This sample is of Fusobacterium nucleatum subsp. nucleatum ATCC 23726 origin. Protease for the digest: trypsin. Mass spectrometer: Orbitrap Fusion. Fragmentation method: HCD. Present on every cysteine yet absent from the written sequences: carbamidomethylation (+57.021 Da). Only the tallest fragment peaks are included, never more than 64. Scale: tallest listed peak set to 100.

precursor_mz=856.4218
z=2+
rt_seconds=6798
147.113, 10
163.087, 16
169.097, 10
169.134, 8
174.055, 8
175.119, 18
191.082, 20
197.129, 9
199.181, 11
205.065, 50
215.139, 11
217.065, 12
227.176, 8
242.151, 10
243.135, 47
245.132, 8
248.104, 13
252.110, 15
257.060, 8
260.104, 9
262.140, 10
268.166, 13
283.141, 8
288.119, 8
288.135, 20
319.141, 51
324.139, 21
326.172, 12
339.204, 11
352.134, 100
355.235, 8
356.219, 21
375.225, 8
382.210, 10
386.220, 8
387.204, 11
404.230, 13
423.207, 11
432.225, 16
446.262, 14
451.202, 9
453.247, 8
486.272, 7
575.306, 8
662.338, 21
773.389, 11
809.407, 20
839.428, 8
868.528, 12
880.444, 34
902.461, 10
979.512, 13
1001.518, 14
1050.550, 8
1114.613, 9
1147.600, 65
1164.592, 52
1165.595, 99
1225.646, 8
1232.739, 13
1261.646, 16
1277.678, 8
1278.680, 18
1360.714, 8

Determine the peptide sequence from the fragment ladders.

The precursor m/z of 856.4218 at charge 2+ translates to a neutral mass of 1710.829 Da.

From the C-terminus, the y series, with water plus one proton (19.018) as its origin:
y1 147.113: +128.095 = K
y2 262.140: +115.027 = D
y3 375.225: +113.085 = L/I
y4 446.262: +71.037 = A
y5 575.306: +129.044 = E
y6 662.338: +87.032 = S
y7 809.407: +147.069 = F
y8 880.444: +71.037 = A
y9 979.512: +99.068 = V
y10 1050.550: +71.038 = A
y11 1147.600: +97.050 = P
y12 1261.646: +114.046 = N
y13 1360.714: +99.068 = V
Last y ion to whole peptide (MH+): 351.12 = an open gap

We read the b series from the N-terminus, starting from a proton (1.007):
b2 205.065: +204.058 = possibly G + M(+15.99)
b3 352.134: +147.069 = F
b4 451.202: +99.068 = V

Reading, N- to C-terminus: (204.058 Da)FVNPAVAFSEALDK (unresolved stretches are given as masses). Mass does not tell L from I, so L stands for either.

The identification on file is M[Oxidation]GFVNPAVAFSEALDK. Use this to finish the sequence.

Gap 204.058 -> M[Oxidation]G (204.057)
The whole peptide comes to 1710.829 Da, against 1710.829 measured.

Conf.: confident
Labelled peaks:
147.11 → y1
205.07 → b2
242.15 → internal AVA
262.14 → y2
268.17 → internal PAV
283.14 → internal NPA
288.12 → internal SEA
288.14 → b3-CH4SO
324.14 → a3
339.20 → internal PAVA
352.13 → b3
375.23 → y3
382.21 → internal VNPA
387.20 → b4-CH4SO
423.21 → a4
446.26 → y4
451.20 → b4
486.27 → internal PAVAF
575.31 → y5
662.34 → y6
809.41 → y7
880.44 → y8
979.51 → y9
1050.55 → y10
1147.60 → y11
1261.65 → y12
1360.71 → y13